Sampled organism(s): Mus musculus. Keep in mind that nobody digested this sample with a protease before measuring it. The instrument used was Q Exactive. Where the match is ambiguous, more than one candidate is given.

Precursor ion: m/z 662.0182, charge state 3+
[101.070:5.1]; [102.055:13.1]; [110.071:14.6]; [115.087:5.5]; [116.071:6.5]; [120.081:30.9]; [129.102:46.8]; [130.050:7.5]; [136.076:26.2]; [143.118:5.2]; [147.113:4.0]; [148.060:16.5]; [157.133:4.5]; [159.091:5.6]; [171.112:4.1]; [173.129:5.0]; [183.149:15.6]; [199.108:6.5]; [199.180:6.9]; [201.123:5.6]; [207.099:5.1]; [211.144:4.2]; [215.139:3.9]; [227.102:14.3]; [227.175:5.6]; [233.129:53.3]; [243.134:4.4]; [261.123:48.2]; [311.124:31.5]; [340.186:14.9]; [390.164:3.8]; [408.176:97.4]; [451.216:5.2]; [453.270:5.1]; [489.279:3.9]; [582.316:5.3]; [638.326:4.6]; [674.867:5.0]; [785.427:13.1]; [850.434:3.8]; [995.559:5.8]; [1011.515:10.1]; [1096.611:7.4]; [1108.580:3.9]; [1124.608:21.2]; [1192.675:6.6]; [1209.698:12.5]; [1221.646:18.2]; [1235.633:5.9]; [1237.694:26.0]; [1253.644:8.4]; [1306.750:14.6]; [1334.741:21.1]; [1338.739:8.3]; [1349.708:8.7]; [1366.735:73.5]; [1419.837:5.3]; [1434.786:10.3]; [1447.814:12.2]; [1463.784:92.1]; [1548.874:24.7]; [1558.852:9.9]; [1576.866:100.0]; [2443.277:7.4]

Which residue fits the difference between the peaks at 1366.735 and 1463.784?
Delta = 97.049; match: proline (P) (residue mass 97.053).

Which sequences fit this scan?
* VRTNGKEPELLEPIPYE	99%

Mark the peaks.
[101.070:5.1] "?"; [102.055:13.1] "imm E"; [110.071:14.6] "?"; [115.087:5.5] "?"; [116.071:6.5] "?"; [120.081:30.9] "b2-NH3++"; [129.102:46.8] "?"; [130.050:7.5] "y1-H2O"; [136.076:26.2] "imm Y"; [143.118:5.2] "?"; [147.113:4.0] "?"; [148.060:16.5] "y1"; [157.133:4.5] "?"; [159.091:5.6] "?"; [171.112:4.1] "?"; [173.129:5.0] "?"; [183.149:15.6] "PI-CO internal"; [199.108:6.5] "EP-CO internal"; [199.180:6.9] "LL-CO internal"; [201.123:5.6] "?"; [207.099:5.1] "?"; [211.144:4.2] "PI internal"; [215.139:3.9] "EL-CO internal"; [227.102:14.3] "EP internal"; [227.175:5.6] "LL internal"; [233.129:53.3] "PY-CO internal"; [243.134:4.4] "EL internal"; [261.123:48.2] "PY internal"; [311.124:31.5] "y2"; [340.186:14.9] "PEL internal"; [390.164:3.8] "y3-H2O"; [408.176:97.4] "y3"; [451.216:5.2] "?"; [453.270:5.1] "PELL internal"; [489.279:3.9] "?"; [582.316:5.3] "PELLE internal"; [638.326:4.6] "?"; [674.867:5.0] "b12-H2O++"; [785.427:13.1] "b7"; [850.434:3.8] "?"; [995.559:5.8] "?"; [1011.515:10.1] "b9"; [1096.611:7.4] "a10"; [1108.580:3.9] "?"; [1124.608:21.2] "b10"; [1192.675:6.6] "?"; [1209.698:12.5] "a11"; [1221.646:18.2] "?"; [1235.633:5.9] "?"; [1237.694:26.0] "b11"; [1253.644:8.4] "?"; [1306.750:14.6] "?"; [1334.741:21.1] "?"; [1338.739:8.3] "a12"; [1349.708:8.7] "b12-NH3"; [1366.735:73.5] "b12"; [1419.837:5.3] "?"; [1434.786:10.3] "?"; [1447.814:12.2] "?"; [1463.784:92.1] "b13"; [1548.874:24.7] "a14"; [1558.852:9.9] "b14-H2O"; [1576.866:100.0] "b14"; [2443.277:7.4] "?"

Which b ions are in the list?
b7, b9, b10, b11, b12, b13 and b14.

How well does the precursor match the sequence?
The error is +0.7 ppm, given a calculated m/z of 662.0177.

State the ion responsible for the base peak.
Identity of m/z 1576.866: b14 - the first 14 residues (VRTNGKEPELLEPI), charge 1+.

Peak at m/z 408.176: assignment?
That peak, m/z 408.176, is y3: the last 3 residues (PYE), charge 1+.